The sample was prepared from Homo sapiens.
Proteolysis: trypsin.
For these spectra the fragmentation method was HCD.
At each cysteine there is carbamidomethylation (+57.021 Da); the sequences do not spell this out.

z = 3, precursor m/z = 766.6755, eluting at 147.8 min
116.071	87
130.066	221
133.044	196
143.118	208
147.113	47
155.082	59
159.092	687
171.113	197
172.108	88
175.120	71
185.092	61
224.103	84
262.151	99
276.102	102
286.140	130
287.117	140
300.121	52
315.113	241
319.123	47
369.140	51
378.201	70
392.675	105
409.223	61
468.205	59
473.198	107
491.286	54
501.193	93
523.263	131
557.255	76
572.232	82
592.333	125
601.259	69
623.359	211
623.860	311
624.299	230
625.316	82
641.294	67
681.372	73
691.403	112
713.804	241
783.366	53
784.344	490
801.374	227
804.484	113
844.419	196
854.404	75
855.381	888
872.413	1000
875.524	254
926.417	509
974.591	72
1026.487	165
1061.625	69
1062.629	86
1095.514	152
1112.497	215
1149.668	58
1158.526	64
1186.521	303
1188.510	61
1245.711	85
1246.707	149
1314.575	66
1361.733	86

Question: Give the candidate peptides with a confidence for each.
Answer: (ac)-ADSERLSAPGCWAACTNFSR
Confidence: 99%

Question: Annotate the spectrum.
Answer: {"C(cam) immonium": 133.04, "int(PG)": 155.08, "W immonium": 159.09, "y1+": 175.12, "y2+": 262.15, "int(PGC)": 315.11, "y6++": 392.68, "y3+": 409.22, "int(PGCW)": 501.19, "y4+": 523.26, "int(PGCWA)": 572.23, "b5+": 601.26, "y12++": 713.80, "b7-H2O+": 783.37, "y6+": 784.34, "b7+": 801.37, "a8+": 844.42, "b8-H2O+": 854.40, "y7+": 855.38, "b8+": 872.41, "y8+": 926.42, "b10+": 1026.49, "y9+": 1112.50, "a11+": 1158.53, "b11+": 1186.52}

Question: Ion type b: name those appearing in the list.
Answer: b5, b7, b8, b10 and b11.

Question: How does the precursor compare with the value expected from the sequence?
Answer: Compared with the calculated m/z (766.6724), the error amounts to +4.1 ppm.